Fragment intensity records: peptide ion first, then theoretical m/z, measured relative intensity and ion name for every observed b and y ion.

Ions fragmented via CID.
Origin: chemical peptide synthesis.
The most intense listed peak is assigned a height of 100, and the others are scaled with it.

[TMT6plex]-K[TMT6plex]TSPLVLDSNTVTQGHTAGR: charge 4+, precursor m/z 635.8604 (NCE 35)
388.258 | 16.7 b3^2+; 404.225 | 16.7 y4; 414.210 | 16.7 y8^2+; 493.326 | 33.3 b5^2+; 541.284 | 16.7 y5; 542.860 | 83.3 b6^2+;
556.960 | 16.7 y16^3+; 587.428 | 16.7 b1; 598.306 | 83.3 y6; 599.402 | 50.0 b7^2+; 614.805 | 100.0 y12^2+; 618.322 | 33.3 y18^3+;
656.916 | 100.0 b8^2+; 700.432 | 16.7 b9^2+; 713.072 | 33.3 b16^3+; 726.364 | 33.3 y7; 728.861 | 16.7 y14^2+; 757.453 | 66.7 b10^2+;
770.434 | 16.7 b18^3+; 775.508 | 83.3 b3; 789.441 | 33.3 b19^3+; 807.977 | 50.0 b11^2+; 827.412 | 83.3 y8; 857.511 | 16.7 b12^2+

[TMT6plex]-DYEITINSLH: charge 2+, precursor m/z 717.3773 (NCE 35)
269.161 | 8.5 y2; 342.687 | 5.1 y6^2+; 345.197 | 37.3 b1; 356.193 | 8.5 y3; 399.229 | 3.4 y7^2+; 463.751 | 1.7 y8^2+;
470.236 | 18.6 y4; 508.260 | 11.9 b2; 545.282 | 8.5 y9^2+; 583.320 | 49.1 y5; 637.303 | 52.5 b3; 684.367 | 59.3 y6;
750.387 | 55.9 b4; 797.452 | 20.3 y7; 851.435 | 67.8 b5; 926.494 | 11.9 y8; 964.519 | 45.8 b6; 1078.562 | 35.6 b7;
1089.557 | 16.9 y9; 1165.594 | 45.8 b8; 1278.678 | 100.0 b9

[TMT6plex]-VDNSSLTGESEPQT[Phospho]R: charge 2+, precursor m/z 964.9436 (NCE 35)
329.239 | 4.0 b1; 444.266 | 41.0 b2; 463.684 | 5.0 y7^2+; 484.192 | 8.0 y3; 558.308 | 15.0 b3; 581.244 | 39.0 y4;
599.261 | 2.0 y10^2+; 642.777 | 2.0 y11^2+; 645.341 | 9.0 b4; 686.293 | 4.0 y12^2+; 710.287 | 2.0 y5; 732.373 | 23.0 b5;
743.315 | 3.0 y13^2+; 797.319 | 20.0 y6; 800.828 | 3.0 y14^2+; 845.457 | 17.0 b6; 926.362 | 10.0 y7; 946.504 | 100.0 b7;
983.383 | 6.0 y8; 1003.526 | 4.0 b8; 1084.431 | 13.0 y9; 1132.568 | 32.0 b9; 1197.515 | 5.0 y10; 1219.600 | 7.0 b10;
1284.547 | 5.0 y11; 1348.643 | 85.0 b11; 1371.579 | 4.0 y12; 1485.622 | 16.0 y13; 1573.754 | 7.0 b13; 1600.649 | 5.0 y14;
1754.768 | 7.0 b14

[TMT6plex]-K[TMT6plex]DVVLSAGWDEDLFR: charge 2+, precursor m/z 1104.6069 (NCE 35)
435.271 | 46.0 y3; 550.298 | 17.0 y4; 586.376 | 4.0 b7^2+; 587.428 | 21.0 b1; 614.887 | 6.0 b8^2+; 679.341 | 68.0 y5;
702.455 | 100.0 b2; 707.927 | 1.0 b9^2+; 765.440 | 14.0 b10^2+; 794.368 | 7.0 y6; 801.523 | 31.0 b3; 829.961 | 4.0 b11^2+;
887.475 | 40.0 b12^2+; 900.592 | 45.0 b4; 944.017 | 7.0 b13^2+; 980.447 | 6.0 y7; 1013.676 | 38.0 b5; 1017.551 | 12.0 b14^2+;
1037.469 | 21.0 y8; 1108.506 | 10.0 y9; 1171.745 | 12.0 b7; 1195.538 | 34.0 y10; 1228.767 | 10.0 b8; 1308.622 | 31.0 y11;
1407.690 | 23.0 y12; 1414.846 | 7.0 b9; 1506.759 | 70.0 y13; 1529.873 | 73.0 b10; 1621.786 | 23.0 y14; 1658.915 | 10.0 b11;
1773.942 | 40.0 b12; 1887.026 | 3.0 b13

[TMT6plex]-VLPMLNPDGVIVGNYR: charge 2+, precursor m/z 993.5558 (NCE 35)
329.239 | 22.0 b1; 442.323 | 38.0 b2; 509.247 | 5.0 y4; 539.375 | 2.0 b3; 608.315 | 5.0 y5; 670.416 | 12.0 b4;
721.399 | 7.0 y6; 772.898 | 3.0 y14^2+; 783.500 | 15.0 b5; 820.468 | 1.0 y7; 829.440 | 6.0 y15^2+; 877.489 | 100.0 y8;
897.543 | 31.0 b6; 1089.569 | 38.0 y10; 1109.623 | 50.0 b8; 1166.644 | 2.0 b9; 1203.612 | 20.0 y11; 1265.713 | 5.0 b10;
1316.696 | 8.0 y12; 1378.797 | 4.0 b11; 1447.736 | 4.0 y13; 1477.865 | 4.0 b12; 1544.789 | 70.0 y14; 1657.873 | 17.0 y15;
1811.993 | 2.0 b15

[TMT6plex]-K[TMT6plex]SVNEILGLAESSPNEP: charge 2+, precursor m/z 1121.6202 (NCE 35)
456.209 | 7.0 y4; 543.241 | 2.0 y5; 587.428 | 3.0 b1; 650.405 | 11.0 b8^2+; 674.460 | 1.0 b2; 706.948 | 5.0 b9^2+;
742.466 | 11.0 b10^2+; 773.529 | 2.0 b3; 806.987 | 21.0 b11^2+; 830.353 | 2.0 y8; 850.503 | 11.0 b12^2+; 887.571 | 3.0 b4;
894.019 | 12.0 b13^2+; 999.567 | 15.0 b15^2+; 1000.458 | 6.0 y10; 1016.614 | 9.0 b5; 1064.089 | 100.0 b16^2+; 1129.698 | 7.0 b6;
1242.782 | 16.0 b7; 1299.804 | 5.0 b8; 1412.888 | 16.0 b9; 1483.925 | 8.0 b10; 1612.967 | 8.0 b11; 1700.000 | 5.0 b12;
1787.031 | 10.0 b13

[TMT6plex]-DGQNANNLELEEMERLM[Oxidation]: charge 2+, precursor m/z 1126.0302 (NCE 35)
345.197 | 33.9 b1; 402.219 | 3.6 b2; 435.238 | 5.4 y3; 530.277 | 16.1 b3; 564.281 | 3.6 y4; 644.320 | 17.9 b4;
695.321 | 14.3 y5; 715.357 | 16.1 b5; 804.374 | 3.6 y13^2+; 824.364 | 23.2 y6; 829.400 | 16.1 b6; 925.425 | 1.8 y15^2+;
943.443 | 35.7 b7; 953.407 | 16.1 y7; 986.965 | 83.9 b15^2+; 1043.507 | 100.0 b16^2+; 1056.527 | 28.6 b8; 1066.491 | 23.2 y8;
1185.570 | 51.8 b9; 1195.533 | 12.5 y9; 1298.654 | 19.6 b10; 1308.617 | 8.9 y10; 1422.660 | 12.5 y11; 1427.696 | 37.5 b11;
1536.703 | 7.1 y12; 1556.739 | 21.4 b12; 1607.740 | 8.9 y13; 1687.780 | 8.9 b13; 1721.783 | 5.4 y14; 1816.822 | 10.7 b14;
1906.863 | 26.8 y16

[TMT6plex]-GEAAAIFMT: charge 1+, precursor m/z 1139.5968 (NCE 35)
416.234 | 10.0 b2; 487.271 | 16.0 b3; 558.308 | 37.0 b4; 629.346 | 73.0 b5; 742.430 | 92.0 b6; 889.498 | 100.0 b7;
1020.539 | 78.0 b8

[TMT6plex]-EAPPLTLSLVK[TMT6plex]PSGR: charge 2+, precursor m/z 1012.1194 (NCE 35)
359.213 | 27.0 b1; 416.225 | 16.0 y4; 430.250 | 43.0 b2; 527.303 | 7.0 b3; 593.379 | 1.0 y9^2+; 700.445 | 1.0 y11^2+;
737.440 | 8.0 b5; 748.972 | 13.0 y12^2+; 773.483 | 21.0 y5; 797.498 | 100.0 y13^2+; 804.510 | 13.0 b11^2+; 833.017 | 46.0 y14^2+;
838.487 | 8.0 b6; 872.552 | 13.0 y6; 925.064 | 5.0 b14^2+; 951.571 | 7.0 b7; 985.636 | 9.0 y7; 1038.603 | 5.0 b8;
1072.668 | 22.0 y8; 1151.687 | 6.0 b9; 1185.752 | 18.0 y9; 1250.756 | 11.0 b10; 1286.799 | 17.0 y10; 1399.883 | 3.0 y11;
1496.936 | 20.0 y12; 1593.989 | 74.0 y13; 1608.014 | 13.0 b11; 1665.026 | 19.0 y14; 1849.120 | 2.0 b14

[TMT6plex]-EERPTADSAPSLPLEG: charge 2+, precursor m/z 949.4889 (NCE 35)
318.166 | 3.7 y3; 359.213 | 4.9 b1; 415.219 | 35.4 y4; 488.255 | 7.3 b2; 528.303 | 6.1 y5; 558.280 | 3.7 b8^2+;
593.799 | 7.3 b9^2+; 615.335 | 1.2 y6; 642.325 | 8.5 b10^2+; 644.357 | 11.0 b3; 685.841 | 41.5 b11^2+; 705.865 | 1.2 y14^2+;
712.388 | 19.5 y7; 742.383 | 69.5 b12^2+; 770.386 | 2.4 y15^2+; 783.425 | 3.7 y8; 790.910 | 31.7 b13^2+; 842.457 | 3.7 b5;
847.452 | 42.7 b14^2+; 870.457 | 11.0 y9; 911.973 | 100.0 b15^2+; 913.494 | 36.6 b6; 985.484 | 1.2 y10; 1028.521 | 58.5 b7;
1115.553 | 7.3 b8; 1157.568 | 2.4 y12; 1186.590 | 39.0 b9; 1254.621 | 2.4 y13; 1370.675 | 4.9 b11; 1410.722 | 2.4 y14;
1483.759 | 42.7 b12; 1539.765 | 2.4 y15

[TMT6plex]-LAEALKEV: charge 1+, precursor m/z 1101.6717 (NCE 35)
414.291 | 10.0 b2; 614.371 | 35.0 b4; 727.455 | 58.0 b5; 855.550 | 62.0 b6; 984.593 | 100.0 b7